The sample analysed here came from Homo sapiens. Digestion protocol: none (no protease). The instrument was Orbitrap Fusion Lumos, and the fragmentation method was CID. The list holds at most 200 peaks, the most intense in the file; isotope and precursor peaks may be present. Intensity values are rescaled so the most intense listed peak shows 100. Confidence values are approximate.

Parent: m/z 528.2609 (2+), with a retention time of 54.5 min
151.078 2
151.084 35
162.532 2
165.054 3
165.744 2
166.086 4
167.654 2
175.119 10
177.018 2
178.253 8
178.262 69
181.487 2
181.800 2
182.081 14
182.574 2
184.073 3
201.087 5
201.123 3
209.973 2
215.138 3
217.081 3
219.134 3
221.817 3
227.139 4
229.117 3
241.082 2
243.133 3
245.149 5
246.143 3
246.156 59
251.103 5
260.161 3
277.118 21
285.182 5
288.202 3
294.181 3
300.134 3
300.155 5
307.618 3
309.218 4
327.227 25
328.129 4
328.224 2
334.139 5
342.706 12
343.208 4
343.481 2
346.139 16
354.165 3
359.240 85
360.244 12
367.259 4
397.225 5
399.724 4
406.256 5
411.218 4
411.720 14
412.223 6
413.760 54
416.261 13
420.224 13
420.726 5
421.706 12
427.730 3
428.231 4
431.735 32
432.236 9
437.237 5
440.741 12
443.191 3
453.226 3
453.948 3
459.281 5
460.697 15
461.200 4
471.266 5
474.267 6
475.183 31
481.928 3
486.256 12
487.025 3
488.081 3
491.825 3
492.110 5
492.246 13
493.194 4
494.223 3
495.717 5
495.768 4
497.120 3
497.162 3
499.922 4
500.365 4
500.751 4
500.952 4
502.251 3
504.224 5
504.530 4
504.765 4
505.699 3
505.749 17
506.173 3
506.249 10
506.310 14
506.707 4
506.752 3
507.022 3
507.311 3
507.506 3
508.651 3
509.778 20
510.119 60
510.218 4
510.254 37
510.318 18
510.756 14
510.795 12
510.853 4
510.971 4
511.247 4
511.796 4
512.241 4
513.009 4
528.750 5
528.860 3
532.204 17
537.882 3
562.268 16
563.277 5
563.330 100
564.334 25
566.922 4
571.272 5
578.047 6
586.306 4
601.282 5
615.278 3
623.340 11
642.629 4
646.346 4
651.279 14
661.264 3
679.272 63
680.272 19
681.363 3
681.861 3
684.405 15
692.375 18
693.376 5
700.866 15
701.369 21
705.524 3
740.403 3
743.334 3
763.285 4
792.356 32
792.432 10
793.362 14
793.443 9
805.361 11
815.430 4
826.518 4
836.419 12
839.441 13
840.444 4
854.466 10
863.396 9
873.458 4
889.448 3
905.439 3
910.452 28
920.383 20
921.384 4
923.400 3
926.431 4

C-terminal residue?
Arginine, i.e. R.

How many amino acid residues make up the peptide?
Its length is 9 residues.

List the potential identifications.
ESFEGFIAR
Confidence: confident, 99%

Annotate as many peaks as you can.
y5: 563.33
y3: 359.24
b6-H2O: 679.27
y2: 246.16
b7-H2O: 792.36
b4-H2O: 475.18
y5 M+1: 564.33
b6-H2O M+1: 680.27
y6: 692.38
b5-H2O: 532.20
b3-H2O: 346.14
b7-H2O M+1: 793.36
y4: 506.31
y7: 839.44
y7++: 420.22
y3 M+1: 360.24
y1: 175.12
b8-H2O: 863.40
internal-FEG: 334.14
y7++ M+1: 420.73
y6 M+1: 693.38
y7 M+1: 840.44
b4: 493.19
y7-H2O++: 411.22
b2: 217.08